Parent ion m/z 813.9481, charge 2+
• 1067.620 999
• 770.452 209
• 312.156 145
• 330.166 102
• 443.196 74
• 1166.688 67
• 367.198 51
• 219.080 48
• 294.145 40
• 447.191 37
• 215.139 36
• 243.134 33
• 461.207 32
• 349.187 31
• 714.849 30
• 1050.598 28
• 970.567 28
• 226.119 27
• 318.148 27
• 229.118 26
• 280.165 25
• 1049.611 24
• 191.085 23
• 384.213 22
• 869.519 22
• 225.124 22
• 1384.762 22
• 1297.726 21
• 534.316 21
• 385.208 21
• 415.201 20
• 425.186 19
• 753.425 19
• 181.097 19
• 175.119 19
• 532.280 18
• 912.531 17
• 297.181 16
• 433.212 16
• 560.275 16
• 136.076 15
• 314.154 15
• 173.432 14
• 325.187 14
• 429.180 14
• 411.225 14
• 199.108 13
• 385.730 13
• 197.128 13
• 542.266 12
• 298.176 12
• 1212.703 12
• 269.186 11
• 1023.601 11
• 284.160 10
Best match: ELSMVPTVPQVSLAR
Confidence in the match: 99%
Also possible: n/a
Molecular formula: C71H123N19O22S
Bonds covered: 8 of 14
Observed mass: 1625.882 Da
Stretches of unproven order: E1-L2, P9-A14
Peak assignments:
y(1)	175.119
y(7)	770.452
y(7)++	385.730
y(8)	869.519
y(9)	970.567
y(10)	1067.620
y(10)++	534.316
y(11)	1166.688
y(12)	1297.726
y(13)	1384.762
b(2)	243.134
b(3)	330.166
b(4)	461.207
b(5)	560.275
y(7)-NH3	753.425
y(10)-H2O	1049.611
y(10)-NH3	1050.598
b(2)-H2O	225.124
b(3)-H2O	312.156
b(4)-H2O	443.196
b(5)-H2O	542.266
a(2)	215.139
a(4)	433.212
a(5)	532.280
internal-PT-H2O	181.097
internal-SM-CO	191.085
internal-VP	197.128
internal-PT	199.108
internal-SM	219.080
internal-PQ	226.119
internal-VPT-H2O	280.165
internal-VPT	298.176
internal-SMV	318.148
internal-VPQ	325.187
internal-SMVP	415.201

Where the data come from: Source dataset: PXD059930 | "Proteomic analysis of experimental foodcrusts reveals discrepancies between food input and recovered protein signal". Salmon, beef fat and beetroot were mixed in 20% steps (21 mixtures), cooked repeatedly in ceramic vessels and the charred foodcrust was sampled after the 1st, 5th and 9th cooking and after 52 days of burial. Proteomics tested how well the recovered proteins reflect the food input. This deposit holds a few food reference runs and a foodcrust run. Digested with trypsin. MS/MS on Orbitrap Fusion, fragmentation by HCD.